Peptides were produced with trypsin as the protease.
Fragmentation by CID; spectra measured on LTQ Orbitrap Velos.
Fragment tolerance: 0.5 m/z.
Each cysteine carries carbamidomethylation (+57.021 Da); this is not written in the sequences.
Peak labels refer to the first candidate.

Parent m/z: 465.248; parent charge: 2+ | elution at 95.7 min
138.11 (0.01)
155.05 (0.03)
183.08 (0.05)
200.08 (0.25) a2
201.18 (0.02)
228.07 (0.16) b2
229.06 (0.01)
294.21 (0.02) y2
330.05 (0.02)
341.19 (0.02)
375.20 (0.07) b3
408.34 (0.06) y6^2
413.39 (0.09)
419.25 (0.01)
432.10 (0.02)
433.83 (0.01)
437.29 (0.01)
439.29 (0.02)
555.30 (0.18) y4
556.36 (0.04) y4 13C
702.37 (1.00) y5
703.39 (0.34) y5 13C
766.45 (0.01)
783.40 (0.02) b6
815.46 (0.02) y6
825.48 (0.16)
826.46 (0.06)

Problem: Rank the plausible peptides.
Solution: NLFNFFK
How sure: secure